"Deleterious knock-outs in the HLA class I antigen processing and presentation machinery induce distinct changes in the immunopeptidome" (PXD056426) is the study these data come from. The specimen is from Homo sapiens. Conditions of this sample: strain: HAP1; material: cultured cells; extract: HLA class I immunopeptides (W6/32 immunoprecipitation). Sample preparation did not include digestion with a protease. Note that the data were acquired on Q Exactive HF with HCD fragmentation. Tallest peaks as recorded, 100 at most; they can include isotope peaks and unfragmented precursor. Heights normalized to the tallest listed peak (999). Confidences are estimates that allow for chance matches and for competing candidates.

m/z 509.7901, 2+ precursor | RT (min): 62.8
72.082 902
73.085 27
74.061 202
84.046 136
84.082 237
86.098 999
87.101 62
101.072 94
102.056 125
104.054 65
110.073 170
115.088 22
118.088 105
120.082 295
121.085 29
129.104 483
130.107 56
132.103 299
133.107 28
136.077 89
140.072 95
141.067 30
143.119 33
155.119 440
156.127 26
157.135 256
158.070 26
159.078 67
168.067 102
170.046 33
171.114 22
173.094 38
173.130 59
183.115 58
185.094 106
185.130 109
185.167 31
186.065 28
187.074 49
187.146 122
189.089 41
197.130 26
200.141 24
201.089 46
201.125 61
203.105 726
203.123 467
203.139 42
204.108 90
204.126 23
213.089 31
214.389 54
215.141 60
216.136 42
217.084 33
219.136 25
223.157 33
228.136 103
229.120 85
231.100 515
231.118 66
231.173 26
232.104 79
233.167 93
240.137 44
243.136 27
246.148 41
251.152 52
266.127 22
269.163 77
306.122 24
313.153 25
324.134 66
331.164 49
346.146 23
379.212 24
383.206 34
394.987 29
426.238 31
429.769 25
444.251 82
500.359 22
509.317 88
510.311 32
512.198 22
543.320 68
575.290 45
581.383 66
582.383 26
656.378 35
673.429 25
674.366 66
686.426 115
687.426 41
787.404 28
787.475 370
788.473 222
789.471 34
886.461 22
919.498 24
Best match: KSEVVMNVL
Certainty: very high
Modified residues: none
Chemical formula: C44H79N11O14S
Calculated monoisotopic mass: 1017.5529 Da
Precursor mass error: +12.5 ppm
Matched intensity: 29%
Cleavages seen: 6 of 8
Protein match: Adenylate cyclase type 8 (ADCY8, P40145)
Species: Homo sapiens
Neutral mass: 1017.566 Da
Peak identities:
72.082 immonium V
73.085 immonium V isotope
84.046 immonium E-H2O
84.082 immonium K-NH3
86.098 immonium L/I
87.101 immonium L/I isotope
102.056 immonium E
104.054 immonium M
132.103 y1
133.107 y1 isotope
216.136 b2
231.173 y2
426.238 b4-H2O
444.251 b4
543.320 b5
674.366 b6